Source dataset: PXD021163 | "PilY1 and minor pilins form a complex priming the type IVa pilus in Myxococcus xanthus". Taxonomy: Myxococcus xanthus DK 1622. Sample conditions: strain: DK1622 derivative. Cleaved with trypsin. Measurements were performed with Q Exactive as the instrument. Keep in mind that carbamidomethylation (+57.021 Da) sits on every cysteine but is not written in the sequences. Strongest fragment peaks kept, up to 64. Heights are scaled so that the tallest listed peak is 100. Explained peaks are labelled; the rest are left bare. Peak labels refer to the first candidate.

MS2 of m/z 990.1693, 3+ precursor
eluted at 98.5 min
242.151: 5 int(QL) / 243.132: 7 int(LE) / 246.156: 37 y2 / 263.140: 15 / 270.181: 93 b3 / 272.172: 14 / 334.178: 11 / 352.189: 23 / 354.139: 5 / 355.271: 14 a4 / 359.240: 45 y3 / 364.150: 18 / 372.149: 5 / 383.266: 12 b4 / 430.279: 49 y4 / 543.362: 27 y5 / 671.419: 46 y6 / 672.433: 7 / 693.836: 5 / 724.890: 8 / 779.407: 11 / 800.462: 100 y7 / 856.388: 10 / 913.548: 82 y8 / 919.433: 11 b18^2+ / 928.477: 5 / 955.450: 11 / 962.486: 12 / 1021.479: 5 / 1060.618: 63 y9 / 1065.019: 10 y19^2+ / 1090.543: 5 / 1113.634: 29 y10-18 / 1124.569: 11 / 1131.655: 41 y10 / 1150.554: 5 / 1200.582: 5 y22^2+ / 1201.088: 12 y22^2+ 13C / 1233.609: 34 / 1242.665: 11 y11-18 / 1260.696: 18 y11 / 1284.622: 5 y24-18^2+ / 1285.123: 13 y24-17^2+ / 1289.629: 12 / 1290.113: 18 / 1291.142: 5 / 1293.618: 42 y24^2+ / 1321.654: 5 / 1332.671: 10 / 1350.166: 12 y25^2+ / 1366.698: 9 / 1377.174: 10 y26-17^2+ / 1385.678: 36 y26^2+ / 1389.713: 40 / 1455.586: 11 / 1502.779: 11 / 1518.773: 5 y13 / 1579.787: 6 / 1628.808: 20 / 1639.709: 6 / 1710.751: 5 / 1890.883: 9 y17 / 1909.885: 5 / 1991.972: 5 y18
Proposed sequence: VVALGETGLHTGGEEEEEAFLEQLALAR (99%)
Formula: C129H206N34O46 | Calculated mass: 2967.4825 Da | Matched intensity: 69% | Backbone bonds with an ion: 18 of 27 | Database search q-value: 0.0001 | Protein's organism: Myxococcus xanthus | Measured neutral mass: 2967.486 Da | Order not shown by the fragments: G5-E6, T7-L9, G12-E15, A27-R28